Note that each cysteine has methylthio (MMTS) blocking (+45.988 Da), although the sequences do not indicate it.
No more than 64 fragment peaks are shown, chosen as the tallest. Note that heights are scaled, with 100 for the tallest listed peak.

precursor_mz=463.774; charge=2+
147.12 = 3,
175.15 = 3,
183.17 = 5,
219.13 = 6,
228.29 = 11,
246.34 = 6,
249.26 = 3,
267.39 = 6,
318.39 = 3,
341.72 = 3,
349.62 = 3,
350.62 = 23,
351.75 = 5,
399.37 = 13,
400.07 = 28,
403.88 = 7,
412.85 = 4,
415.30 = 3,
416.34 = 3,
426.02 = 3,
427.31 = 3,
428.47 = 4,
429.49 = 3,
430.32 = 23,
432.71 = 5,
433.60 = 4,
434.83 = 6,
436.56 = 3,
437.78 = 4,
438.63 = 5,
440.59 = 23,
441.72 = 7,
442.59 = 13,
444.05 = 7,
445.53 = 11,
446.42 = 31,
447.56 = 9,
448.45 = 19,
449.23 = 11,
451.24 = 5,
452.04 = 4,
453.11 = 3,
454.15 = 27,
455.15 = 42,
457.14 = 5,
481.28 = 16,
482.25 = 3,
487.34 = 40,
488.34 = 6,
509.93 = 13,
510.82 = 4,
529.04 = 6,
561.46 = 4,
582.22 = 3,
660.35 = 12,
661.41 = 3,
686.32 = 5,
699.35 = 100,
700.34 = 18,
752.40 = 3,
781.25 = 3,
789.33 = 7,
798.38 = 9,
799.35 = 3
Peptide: KVPDPSKR
How sure: strong, 85%
Other possibilities: none in contention
Explained intensity: 43%; Neutral mass: 925.533 Da
Peaks accounted for:
  175.15 y1
  228.29 b2
  350.62 y6(2+)
  400.07 y7(2+)
  455.15 precursor-18(2+)
  487.34 y4
  488.34 y4+i
  699.35 y6
  700.34 y6+i
  752.40 b7
  798.38 y7
  799.35 y7+i

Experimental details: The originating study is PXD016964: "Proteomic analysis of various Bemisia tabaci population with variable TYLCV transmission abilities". The sample was sourced from Bemisia tabaci. Sample conditions: material: whole adult insects; medium: cotton seedlings. Proteolytic enzyme: trypsin. The experiment used LTQ Orbitrap Velos as its mass spectrometer. Fragment m/z values are accurate only to about 0.5.